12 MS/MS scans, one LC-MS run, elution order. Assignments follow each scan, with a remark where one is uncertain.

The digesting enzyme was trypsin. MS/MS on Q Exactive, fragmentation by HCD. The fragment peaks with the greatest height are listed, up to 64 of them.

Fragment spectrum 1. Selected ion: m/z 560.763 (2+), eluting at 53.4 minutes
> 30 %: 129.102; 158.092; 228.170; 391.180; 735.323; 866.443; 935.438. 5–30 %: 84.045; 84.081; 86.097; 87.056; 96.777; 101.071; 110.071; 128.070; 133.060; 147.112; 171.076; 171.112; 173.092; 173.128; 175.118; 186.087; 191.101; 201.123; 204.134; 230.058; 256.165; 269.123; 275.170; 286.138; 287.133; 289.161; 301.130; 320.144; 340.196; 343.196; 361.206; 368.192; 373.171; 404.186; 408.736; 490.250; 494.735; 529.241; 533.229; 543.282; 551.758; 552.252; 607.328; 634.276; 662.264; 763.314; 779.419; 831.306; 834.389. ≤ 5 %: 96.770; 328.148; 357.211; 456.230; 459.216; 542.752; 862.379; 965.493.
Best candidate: (cam)-GATVTTEDGGR
Probability: 65%
Fragment ions:
84.05 → imm E-H2O
87.06 → a1
158.09 → a2
175.12 → y1
186.09 → b2
269.12 → b3-H2O
287.13 → b3
289.16 → y3
368.19 → b4-H2O
404.19 → y4
459.22 → y9-H2O^2+
494.74 → y10-H2O^2+
533.23 → y5
551.76 → precursor-H2O^2+
552.25 → precursor-NH3^2+
634.28 → y6
735.32 → y7
834.39 → y8
935.44 → y9

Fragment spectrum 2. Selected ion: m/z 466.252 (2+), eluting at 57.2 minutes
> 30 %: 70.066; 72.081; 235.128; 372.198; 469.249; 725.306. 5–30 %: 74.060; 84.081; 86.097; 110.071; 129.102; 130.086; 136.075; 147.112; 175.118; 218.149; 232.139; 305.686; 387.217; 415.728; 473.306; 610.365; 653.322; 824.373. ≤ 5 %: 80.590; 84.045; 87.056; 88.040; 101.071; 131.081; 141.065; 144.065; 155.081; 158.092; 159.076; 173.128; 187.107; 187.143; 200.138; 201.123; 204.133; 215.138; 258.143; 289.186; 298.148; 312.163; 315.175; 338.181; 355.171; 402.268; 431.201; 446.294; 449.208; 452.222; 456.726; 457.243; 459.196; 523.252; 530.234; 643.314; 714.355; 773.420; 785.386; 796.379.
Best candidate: TGYHNIVK
Probability: 75%
Fragment ions:
72.08 → imm V
74.06 → a1
84.08 → imm K-NH3
86.10 → imm L/I
87.06 → imm N
110.07 → imm H
129.10 → y1-H2O
130.09 → y1-NH3
131.08 → a2
136.08 → imm Y
141.07 → b2-H2O
147.11 → y1
159.08 → b2
305.69 → y5^2+
387.22 → y6^2+
415.73 → y7^2+
431.20 → a4
457.24 → precursor-H2O^2+
459.20 → b4
473.31 → y4
610.37 → y5
773.42 → y6
785.39 → b7

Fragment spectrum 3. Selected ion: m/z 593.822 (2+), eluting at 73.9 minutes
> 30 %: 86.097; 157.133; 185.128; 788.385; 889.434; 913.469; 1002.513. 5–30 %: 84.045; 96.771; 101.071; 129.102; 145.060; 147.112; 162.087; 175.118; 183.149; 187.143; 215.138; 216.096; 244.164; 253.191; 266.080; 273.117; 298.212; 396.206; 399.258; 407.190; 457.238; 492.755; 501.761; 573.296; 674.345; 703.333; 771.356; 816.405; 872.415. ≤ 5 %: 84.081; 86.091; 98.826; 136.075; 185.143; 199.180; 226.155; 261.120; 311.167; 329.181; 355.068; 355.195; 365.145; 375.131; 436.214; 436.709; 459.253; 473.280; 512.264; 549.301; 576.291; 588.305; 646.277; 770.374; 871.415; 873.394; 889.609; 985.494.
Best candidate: ALITNTNSQPK
Probability: 99%
Fragment ions:
84.05 → imm Q-NH3
84.08 → imm K-NH3
86.10 → imm L/I
101.07 → imm Q
129.10 → y1-H2O
147.11 → y1
157.13 → a2
185.13 → b2
187.14 → internal-IT-CO
215.14 → internal-IT
216.10 → internal-TN
226.16 → y2-H2O
244.16 → y2
298.21 → b3
329.18 → internal-ITN
355.20 → y3-NH3
399.26 → b4
436.21 → y8-H2O^2+
436.71 → y8-NH3^2+
459.25 → y4
492.76 → y9-H2O^2+
501.76 → y9^2+
549.30 → y10-H2O^2+
573.30 → y5
674.35 → y6
770.37 → y7-H2O
771.36 → y7-NH3
788.39 → y7
871.42 → y8-H2O
872.42 → y8-NH3
889.43 → y8
985.49 → y9-NH3
1002.51 → y9

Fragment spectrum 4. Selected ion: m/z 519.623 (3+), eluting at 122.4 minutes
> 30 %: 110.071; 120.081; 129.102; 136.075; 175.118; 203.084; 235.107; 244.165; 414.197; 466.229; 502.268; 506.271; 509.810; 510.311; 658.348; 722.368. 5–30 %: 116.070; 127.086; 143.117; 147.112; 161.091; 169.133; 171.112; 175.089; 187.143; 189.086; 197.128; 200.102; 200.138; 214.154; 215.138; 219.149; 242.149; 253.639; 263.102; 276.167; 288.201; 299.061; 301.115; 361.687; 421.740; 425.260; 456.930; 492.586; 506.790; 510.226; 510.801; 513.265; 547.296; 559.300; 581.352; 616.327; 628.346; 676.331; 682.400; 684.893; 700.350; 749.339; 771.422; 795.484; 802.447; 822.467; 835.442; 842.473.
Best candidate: STLSK(cam)VLAGHPAYR
Probability: 25%
Alternative assignments: STLSKVLAGH(cam)PAYR - 10%
Fragment ions for the first candidate:
110.07 → imm H
136.08 → imm Y
161.09 → a2
175.12 → y1
189.09 → b2
242.15 → internal-LAG
253.64 → y4^2+
456.93 → y12^3+
506.27 → y4
628.35 → y11^2+
684.89 → y12^2+
700.35 → y6

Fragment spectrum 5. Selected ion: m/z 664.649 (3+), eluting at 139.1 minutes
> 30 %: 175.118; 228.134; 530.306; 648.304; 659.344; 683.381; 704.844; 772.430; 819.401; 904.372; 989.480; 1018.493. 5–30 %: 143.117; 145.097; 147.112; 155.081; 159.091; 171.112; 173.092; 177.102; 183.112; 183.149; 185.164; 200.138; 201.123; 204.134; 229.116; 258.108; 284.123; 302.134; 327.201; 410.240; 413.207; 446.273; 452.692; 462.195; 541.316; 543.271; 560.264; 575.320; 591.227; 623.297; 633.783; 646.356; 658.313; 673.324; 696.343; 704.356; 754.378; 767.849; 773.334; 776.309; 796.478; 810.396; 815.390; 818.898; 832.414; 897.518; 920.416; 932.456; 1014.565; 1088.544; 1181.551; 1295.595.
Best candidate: (cam)-FEQEGQQVGC(cam)IEGANLR
Probability: 55%
Alternative assignments: FE(cam)QEGQQVGC(cam)IEGANLR - 15%
Fragment ions for the first candidate:
175.12 → y1
177.10 → a1
258.11 → internal-EGA
462.20 → b3
530.31 → y5
659.34 → y6
772.43 → y7
776.31 → b6
904.37 → b7
932.46 → y8
989.48 → y9
1088.54 → y10

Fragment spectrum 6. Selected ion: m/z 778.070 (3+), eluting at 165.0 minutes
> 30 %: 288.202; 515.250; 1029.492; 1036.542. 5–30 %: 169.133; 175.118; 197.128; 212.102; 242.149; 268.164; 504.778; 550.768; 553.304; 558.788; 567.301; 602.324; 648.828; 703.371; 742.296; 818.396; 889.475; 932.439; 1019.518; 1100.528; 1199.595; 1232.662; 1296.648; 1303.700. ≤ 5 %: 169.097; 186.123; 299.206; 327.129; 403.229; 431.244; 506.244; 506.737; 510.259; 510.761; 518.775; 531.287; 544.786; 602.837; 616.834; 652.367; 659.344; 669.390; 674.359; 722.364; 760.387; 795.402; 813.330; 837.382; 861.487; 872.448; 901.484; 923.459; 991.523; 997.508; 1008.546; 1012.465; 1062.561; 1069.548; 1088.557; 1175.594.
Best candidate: IQLK(cam)EGYFPVAPNDTAQDIR
Probability: 55%
Alternative assignments: IQLKE(cam)GYFPVAPNDTAQDIR - 15%
Fragment ions for the first candidate:
169.10 → internal-AP
169.13 → internal-PV-CO
175.12 → y1
197.13 → internal-PV
212.10 → internal-PN
242.15 → b2
268.16 → internal-PVA
288.20 → y2
299.21 → internal-LK(cam)
327.13 → internal-PND
403.23 → y3
506.24 → y9-H2O^2+
506.74 → y9-NH3^2+
510.26 → b8-NH3^2+
515.25 → y9^2+
518.78 → b8^2+
531.29 → y4
550.77 → y10^2+
558.79 → b9-NH3^2+
567.30 → b9^2+
602.32 → y5
616.83 → b10^2+
648.83 → y12^2+
669.39 → b5
703.37 → y6
722.36 → y13^2+
818.40 → y7
872.45 → b7-NH3
889.48 → b7
932.44 → y8
1008.55 → a8
1012.47 → y9-NH3
1019.52 → b8-NH3
1029.49 → y9
1036.54 → b8
1100.53 → y10
1199.60 → y11
1232.66 → b10
1296.65 → y12
1303.70 → b11

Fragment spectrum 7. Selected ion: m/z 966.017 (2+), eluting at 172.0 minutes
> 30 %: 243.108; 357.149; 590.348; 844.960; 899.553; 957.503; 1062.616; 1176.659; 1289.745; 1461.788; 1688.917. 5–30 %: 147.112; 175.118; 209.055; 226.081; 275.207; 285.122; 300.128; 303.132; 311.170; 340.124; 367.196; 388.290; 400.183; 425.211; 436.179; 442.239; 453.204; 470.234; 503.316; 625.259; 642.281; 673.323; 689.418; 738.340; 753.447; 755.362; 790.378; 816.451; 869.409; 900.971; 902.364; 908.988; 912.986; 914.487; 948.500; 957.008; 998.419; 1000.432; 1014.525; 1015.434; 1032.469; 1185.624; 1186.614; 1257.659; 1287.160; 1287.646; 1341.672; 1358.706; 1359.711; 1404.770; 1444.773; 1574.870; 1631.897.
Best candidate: no confident match

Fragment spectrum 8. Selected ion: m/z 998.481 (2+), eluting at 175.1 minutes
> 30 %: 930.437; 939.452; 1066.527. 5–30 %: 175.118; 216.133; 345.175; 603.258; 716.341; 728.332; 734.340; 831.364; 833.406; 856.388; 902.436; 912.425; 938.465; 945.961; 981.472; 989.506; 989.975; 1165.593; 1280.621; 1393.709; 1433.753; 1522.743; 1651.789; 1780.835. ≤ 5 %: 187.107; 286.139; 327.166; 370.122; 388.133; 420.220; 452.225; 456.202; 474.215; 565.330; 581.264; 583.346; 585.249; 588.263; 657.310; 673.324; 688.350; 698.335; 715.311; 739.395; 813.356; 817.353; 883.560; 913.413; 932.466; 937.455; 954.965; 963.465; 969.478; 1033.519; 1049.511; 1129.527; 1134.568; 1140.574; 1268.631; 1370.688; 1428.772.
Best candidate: unidentified

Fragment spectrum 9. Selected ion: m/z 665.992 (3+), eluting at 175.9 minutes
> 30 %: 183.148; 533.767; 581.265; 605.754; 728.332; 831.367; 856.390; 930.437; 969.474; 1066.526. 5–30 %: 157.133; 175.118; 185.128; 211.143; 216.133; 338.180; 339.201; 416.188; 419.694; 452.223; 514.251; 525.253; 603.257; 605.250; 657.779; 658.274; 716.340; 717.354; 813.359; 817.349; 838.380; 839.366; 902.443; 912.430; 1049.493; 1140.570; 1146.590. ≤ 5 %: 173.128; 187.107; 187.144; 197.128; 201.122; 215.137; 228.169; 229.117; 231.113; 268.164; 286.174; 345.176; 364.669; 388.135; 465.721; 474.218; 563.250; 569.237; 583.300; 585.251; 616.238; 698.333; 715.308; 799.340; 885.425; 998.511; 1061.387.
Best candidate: no peptide assigned

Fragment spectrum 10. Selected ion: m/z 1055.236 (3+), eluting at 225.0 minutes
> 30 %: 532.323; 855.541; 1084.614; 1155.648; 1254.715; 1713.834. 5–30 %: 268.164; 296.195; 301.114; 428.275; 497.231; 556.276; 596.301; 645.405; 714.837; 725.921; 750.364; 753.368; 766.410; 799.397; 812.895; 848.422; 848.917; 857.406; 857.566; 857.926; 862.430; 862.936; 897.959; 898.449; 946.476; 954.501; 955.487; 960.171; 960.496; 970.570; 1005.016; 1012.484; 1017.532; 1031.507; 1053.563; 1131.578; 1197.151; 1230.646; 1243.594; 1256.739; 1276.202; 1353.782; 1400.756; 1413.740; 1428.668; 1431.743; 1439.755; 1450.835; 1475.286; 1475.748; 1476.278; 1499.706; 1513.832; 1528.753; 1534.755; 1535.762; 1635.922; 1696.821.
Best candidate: LTAP(ox)SQGTPIRFENGQPVVADNPIIPFIR
Probability: 30%
Alternative assignments: LTAPSQGTP(ox)IRFENGQPVVADNPIIPFIR - 5%
Fragment ions for the first candidate:
268.16 → b3-H2O
296.20 → internal-PVV
301.11 → internal-ENG
428.28 → y7^2+
532.32 → y4
596.30 → b6-H2O
645.41 → y5
725.92 → y13^2+
848.42 → b16-H2O^2+
848.92 → b16-NH3^2+
855.54 → y7
946.48 → b18-H2O^2+
955.49 → b18^2+
960.17 → y26^3+
1005.02 → b19^2+
1017.53 → y28^3+
1084.61 → y9
1155.65 → y10
1254.72 → y11
1353.78 → y12
1439.76 → y26^2+
1450.84 → y13
1475.29 → y27^2+
1635.92 → y15
1696.82 → b16-NH3
1713.83 → b16

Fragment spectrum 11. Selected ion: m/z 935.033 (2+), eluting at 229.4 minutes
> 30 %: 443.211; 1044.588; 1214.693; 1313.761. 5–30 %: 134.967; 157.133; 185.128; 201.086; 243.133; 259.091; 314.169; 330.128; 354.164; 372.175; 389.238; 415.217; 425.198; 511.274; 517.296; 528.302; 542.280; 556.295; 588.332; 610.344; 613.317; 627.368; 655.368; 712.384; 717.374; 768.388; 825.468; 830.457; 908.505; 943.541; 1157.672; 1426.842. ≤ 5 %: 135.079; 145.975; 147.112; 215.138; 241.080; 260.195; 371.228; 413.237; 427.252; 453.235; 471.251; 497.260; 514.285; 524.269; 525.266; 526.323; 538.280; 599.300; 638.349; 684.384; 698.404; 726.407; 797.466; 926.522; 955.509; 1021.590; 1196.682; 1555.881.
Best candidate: unknown

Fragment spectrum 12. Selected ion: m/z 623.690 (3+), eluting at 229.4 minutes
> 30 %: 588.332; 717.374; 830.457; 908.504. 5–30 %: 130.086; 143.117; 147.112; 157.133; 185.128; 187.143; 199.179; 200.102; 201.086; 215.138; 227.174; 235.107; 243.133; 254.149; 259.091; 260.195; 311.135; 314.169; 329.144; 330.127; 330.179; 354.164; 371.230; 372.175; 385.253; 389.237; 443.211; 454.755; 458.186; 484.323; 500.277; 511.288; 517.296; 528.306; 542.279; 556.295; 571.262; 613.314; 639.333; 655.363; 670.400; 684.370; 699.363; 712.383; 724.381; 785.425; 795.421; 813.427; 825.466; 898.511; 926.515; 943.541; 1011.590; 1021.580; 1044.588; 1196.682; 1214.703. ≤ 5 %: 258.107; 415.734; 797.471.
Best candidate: no confident match